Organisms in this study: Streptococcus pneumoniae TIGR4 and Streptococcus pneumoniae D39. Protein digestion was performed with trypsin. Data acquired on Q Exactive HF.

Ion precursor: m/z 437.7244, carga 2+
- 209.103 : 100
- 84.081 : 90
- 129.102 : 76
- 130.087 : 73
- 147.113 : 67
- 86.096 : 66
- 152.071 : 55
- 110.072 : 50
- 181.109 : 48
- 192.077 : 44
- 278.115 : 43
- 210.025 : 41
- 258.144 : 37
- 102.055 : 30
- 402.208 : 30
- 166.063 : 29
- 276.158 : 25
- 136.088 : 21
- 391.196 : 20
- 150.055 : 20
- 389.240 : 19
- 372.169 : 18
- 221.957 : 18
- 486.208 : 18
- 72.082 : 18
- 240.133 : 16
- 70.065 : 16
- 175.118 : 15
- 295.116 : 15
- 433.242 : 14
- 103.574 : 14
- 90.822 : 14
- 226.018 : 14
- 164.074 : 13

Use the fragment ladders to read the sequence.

From precursor m/z 437.7244 and charge 2+, the neutral mass comes to 873.434 Da.

The y ladder begins at 19.018 (water plus a proton) and is read from the C-terminus:
y1 147.113: +128.095 = K
y2 276.158: +129.045 = E
y3 389.240: +113.082 = L/I
Beyond the last y ion, up to the whole peptide (MH+): 485.20 = a gap of unknown composition

From a start of one proton (1.007), the b ions read from the N-terminal end:
b2 209.103: +208.096 = a gap (could be A + H, in either order)
b3 372.169: +163.066 = Y
b4 486.208: +114.039 = N
From the last b ion to the whole peptide (MH+, less water): 370.22 = a gap of unknown composition

Sequence with mass gaps: <gap 208.096>YNLEK. L is written for L/I.

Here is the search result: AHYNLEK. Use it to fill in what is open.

208.096 = AH (calculated 208.096)
The whole peptide comes to 873.434 Da, against 873.434 measured.

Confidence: very strong
Assigned peaks: y1 = 147.113; y2 = 276.158; y3 = 389.240; y6++ = 402.208; b2 = 209.103; b3 = 372.169; b4 = 486.208; y1-H2O = 129.102; y1-NH3 = 130.087; y2-H2O = 258.144; a2 = 181.109; internal YN = 278.115; internal YNL = 391.196; immonium K-NH3 = 84.081; immonium L/I = 86.096; immonium E = 102.055; immonium H = 110.072